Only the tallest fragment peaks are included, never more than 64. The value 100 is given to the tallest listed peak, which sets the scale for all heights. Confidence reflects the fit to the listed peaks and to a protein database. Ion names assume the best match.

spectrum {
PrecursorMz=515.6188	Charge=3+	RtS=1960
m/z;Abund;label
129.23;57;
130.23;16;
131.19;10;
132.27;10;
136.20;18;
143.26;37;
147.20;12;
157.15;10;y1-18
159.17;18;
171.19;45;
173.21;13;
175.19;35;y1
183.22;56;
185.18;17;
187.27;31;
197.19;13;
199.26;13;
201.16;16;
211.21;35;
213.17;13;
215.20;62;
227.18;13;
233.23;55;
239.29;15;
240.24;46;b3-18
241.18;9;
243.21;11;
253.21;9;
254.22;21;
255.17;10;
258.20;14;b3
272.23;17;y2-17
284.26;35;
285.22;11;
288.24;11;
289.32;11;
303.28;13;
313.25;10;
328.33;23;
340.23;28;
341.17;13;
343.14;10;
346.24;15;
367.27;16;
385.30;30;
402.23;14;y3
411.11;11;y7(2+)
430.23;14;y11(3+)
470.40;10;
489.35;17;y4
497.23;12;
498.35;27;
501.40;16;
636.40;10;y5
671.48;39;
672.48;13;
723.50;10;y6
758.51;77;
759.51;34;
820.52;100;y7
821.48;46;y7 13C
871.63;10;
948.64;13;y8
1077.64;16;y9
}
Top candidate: SGIPLEKPSFSLNR
Estimated probability: 0.98
Next best: none
Modifications: none
Calculated mass: 1543.8358 Da
Mass error: -0.8 ppm
Intensity explained: 25%
Bonds covered: 9 of 13
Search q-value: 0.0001
From protein: 3-ketoacyl-CoA thiolase, mitochondrial (408291, A0A7M7R2I6)
Location: 79-92
Taxon: Apis mellifera
Order taken from the database: S1-I3, P4-L5, L12-N13

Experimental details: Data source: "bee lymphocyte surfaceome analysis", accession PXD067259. Species sampled: Apis mellifera. Conditions of this sample: material: hemocytes; extract: cell-surface tryptic shaving peptides. Enzyme: trypsin. Instrument: Orbitrap Exploris 240; fragmentation: HCD. Fragments were measured at unit resolution, so match them within 0.5 m/z.